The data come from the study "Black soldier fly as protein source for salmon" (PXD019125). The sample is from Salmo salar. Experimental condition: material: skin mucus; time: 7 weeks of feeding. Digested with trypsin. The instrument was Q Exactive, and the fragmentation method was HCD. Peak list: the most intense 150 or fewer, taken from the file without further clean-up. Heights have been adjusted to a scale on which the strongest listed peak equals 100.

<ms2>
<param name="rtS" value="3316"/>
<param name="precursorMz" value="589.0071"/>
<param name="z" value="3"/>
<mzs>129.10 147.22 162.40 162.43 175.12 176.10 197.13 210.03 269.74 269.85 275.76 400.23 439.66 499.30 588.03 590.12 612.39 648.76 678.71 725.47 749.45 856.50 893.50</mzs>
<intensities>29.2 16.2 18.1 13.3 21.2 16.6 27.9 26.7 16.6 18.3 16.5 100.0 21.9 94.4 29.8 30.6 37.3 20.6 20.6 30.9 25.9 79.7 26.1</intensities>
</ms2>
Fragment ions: {"175.12": "y1", "197.13": "internal PV", "400.23": "y4", "499.30": "y5", "612.39": "y6", "725.47": "y7", "856.50": "y8"}
Interpretation: QLDPVDKIMLLVGAPR, 0.90
PTMs: none | Chemical formula: C79H137N21O22S | Theoretical neutral mass: 1763.9968 Da | Error: +1.5 ppm | Bonds covered: 6 of 15 | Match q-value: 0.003 | Source protein: Integrin alpha-6 (LOC106569499, A0ABM3CUM0) | Taxon: Salmo salar | Precursor neutral mass: 1763.999 Da